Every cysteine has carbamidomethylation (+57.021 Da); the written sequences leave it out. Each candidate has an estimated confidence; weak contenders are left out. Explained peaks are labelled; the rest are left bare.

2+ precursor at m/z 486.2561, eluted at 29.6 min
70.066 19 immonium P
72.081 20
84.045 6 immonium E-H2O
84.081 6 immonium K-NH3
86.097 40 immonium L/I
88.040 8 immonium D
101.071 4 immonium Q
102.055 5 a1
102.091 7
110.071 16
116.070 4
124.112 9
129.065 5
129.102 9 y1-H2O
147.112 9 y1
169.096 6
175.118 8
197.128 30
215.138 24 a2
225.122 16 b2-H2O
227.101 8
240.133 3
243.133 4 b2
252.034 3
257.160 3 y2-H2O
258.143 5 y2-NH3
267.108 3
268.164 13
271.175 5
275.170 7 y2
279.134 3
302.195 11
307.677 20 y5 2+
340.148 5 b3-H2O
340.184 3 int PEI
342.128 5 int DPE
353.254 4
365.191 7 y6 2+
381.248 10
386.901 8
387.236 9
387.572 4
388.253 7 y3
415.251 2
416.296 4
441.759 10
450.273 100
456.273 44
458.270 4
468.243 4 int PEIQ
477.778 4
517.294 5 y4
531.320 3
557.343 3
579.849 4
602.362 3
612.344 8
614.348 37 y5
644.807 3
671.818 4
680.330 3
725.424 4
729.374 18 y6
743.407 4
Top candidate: EIDPEIQK
Certainty: 85%
Lower-ranked matches: ELDPEIQK (confidence 10%)
Mass alone cannot separate the I and L versions.
Modified residues: none
Molecular formula: C42H70N10O16
Mass error: +0.5 ppm
Backbone bonds with an ion: 6 of 7

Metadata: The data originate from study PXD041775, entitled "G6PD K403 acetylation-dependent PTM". Source organism: Homo sapiens. Conditions of this sample: strain: HEK293T; material: immunoprecipitated Flag-tagged G6PD (gel band); extract: anti-Flag immunoprecipitation, in-gel tryptic digest. Proteins were digested with trypsin. The fragmentation method was HCD, and the measurements were made on Q Exactive.